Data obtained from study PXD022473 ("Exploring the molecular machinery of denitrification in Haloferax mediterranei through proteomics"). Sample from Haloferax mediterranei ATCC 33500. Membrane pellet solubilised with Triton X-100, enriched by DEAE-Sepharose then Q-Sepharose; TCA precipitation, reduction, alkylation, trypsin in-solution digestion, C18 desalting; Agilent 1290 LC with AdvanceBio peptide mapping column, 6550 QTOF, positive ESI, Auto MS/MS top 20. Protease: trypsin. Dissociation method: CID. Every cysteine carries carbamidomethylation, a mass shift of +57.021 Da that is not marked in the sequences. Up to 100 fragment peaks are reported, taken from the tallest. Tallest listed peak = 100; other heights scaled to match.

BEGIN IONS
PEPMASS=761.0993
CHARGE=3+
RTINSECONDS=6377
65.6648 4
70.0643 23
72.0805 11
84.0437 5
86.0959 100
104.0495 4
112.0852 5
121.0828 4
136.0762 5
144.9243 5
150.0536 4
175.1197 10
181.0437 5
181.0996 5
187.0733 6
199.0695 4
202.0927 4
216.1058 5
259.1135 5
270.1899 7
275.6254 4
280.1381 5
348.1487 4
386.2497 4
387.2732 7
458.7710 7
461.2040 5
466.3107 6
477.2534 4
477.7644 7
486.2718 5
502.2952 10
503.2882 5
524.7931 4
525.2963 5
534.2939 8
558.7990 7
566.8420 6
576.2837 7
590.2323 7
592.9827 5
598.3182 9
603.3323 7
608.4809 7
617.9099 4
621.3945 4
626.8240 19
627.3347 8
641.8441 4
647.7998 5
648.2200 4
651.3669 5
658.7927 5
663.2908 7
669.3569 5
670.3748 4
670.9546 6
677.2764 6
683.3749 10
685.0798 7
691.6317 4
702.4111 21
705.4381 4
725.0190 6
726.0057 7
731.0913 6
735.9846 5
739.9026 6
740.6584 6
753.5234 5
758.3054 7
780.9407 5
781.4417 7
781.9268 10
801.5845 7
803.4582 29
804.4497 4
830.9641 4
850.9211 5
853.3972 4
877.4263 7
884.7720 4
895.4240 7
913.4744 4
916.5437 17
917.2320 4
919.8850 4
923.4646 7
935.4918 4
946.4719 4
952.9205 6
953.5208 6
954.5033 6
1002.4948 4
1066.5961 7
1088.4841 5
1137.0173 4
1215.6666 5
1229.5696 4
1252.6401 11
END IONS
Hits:
1) RIPVVDGDTIEGIITVTDVIR | firm
Monoisotopic mass: 2280.2689 Da
Error: +3.1 ppm
Bond coverage: 12 of 20
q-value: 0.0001
Source protein: CBS domain-containing protein (HFX_0056, I3R0N9)
Protein positions: 97-117
Protein's organism: Haloferax mediterranei
Precursor neutral mass: 2280.276 Da
Residues the ladder does not order: R1-I2, P3-V4, V5-T9, V16-T17, V19-I20
Interpreted peaks: 175.12 is y1, 387.27 is y3, 502.30 is y4, 702.41 is y6, 803.46 is y7, 916.54 is y8, 458.77 is y8^2, 270.19 is b2, 466.31 is b4, 953.52 is b9, 477.25 is b9^2, 1066.60 is b10, 598.32 is b11^2, 1252.64 is b12, 626.82 is b12^2, 683.37 is b13^2, 739.90 is b14^2, 935.49 is b9-H2O, 524.79 is b10-H2O^2, 781.44 is b15-H2O^2, 781.93 is b15-NH3^2, 830.96 is b16-H2O^2, 70.06 is imm. P, 72.08 is imm. V, 84.04 is imm. E-H2O, 86.10 is imm. L/I, 112.09 is imm. R-NH3, 525.30 is b10-H2O^2 M+1